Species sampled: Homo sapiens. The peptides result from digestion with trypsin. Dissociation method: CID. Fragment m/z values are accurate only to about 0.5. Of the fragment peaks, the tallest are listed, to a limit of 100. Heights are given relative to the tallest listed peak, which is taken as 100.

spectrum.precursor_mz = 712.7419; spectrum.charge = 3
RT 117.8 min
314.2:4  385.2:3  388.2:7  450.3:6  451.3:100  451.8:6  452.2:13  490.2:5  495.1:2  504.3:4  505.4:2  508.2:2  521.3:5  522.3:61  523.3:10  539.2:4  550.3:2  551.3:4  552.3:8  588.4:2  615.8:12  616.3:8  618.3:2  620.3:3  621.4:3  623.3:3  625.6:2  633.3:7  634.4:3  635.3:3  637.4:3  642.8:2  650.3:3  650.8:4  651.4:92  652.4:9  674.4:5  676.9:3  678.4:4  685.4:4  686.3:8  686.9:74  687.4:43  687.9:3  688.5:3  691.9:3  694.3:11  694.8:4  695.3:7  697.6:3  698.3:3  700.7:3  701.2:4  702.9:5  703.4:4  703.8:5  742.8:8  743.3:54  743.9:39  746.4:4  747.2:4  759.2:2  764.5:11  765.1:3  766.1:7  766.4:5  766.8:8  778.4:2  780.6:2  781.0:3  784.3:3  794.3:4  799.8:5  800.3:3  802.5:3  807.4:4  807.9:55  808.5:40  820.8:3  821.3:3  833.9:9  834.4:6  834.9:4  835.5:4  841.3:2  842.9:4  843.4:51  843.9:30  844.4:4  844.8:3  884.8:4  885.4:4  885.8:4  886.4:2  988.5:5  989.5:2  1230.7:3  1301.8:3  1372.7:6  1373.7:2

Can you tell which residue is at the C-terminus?
K = lysine.

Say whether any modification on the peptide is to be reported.
Yes, it carries a TMTpro tag on the N-terminus and a TMTpro tag on K15.

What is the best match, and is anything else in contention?
(tmtpro)-GQALQGELEAALEAK(tmtpro)
Confidence: 0.99

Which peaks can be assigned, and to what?
451.3 is y1+, 490.2 is b2+, 522.3 is y2+, 523.3 is y2+ M+1, 615.8 is b9++, 651.4 is y3+, 652.4 is y3+ M+1, 674.4 is b4+, 686.9 is b11++, 743.3 is b12++, 764.5 is y4+, 802.5 is b5+, 807.9 is b13++, 843.4 is b14++, 988.5 is b7+, 989.5 is b7+ M+1, 1230.7 is b9+, 1301.8 is b10+, 1372.7 is b11+, 1373.7 is b11+ M+1

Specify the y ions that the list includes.
y1, y2, y3 and y4.

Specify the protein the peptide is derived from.
Pericentrin (PCNT, O95613), residues 1785 to 1799.